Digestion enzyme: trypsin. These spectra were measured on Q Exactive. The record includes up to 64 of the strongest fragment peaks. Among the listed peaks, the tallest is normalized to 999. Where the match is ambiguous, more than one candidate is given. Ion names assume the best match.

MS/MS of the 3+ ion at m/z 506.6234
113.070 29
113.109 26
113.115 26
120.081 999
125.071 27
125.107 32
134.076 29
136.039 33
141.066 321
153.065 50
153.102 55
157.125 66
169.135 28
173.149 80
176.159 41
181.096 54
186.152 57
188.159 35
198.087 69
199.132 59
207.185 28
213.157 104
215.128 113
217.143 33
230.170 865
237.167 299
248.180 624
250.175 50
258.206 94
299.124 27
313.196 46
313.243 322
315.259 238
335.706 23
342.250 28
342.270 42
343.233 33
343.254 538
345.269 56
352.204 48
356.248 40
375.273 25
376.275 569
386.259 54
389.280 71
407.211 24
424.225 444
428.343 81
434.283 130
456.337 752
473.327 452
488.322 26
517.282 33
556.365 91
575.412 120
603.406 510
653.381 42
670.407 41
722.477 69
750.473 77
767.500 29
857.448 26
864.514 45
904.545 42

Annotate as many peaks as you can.
120.081	imm F
230.170	cleaved tag
456.337	b2
376.275	y1
343.254	b1
603.406	b3
473.327	y2
237.167	y2^2
315.259	a1
575.412	a3
556.365	y3-H3PO4
428.343	a2
750.473	b4
722.477	a4
864.514	b5
670.407	y4-H3PO4
335.706	y4-H3PO4^2

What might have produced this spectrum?
(tmt)-ILFFNT(ph)PK(tmt)
Est. probability: 0.99

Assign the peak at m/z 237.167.
m/z 237.167 is labelled y2^2, which refers to the last 2 residues (PK), charge 2+.

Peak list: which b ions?
b1, b2, b3, b4 and b5.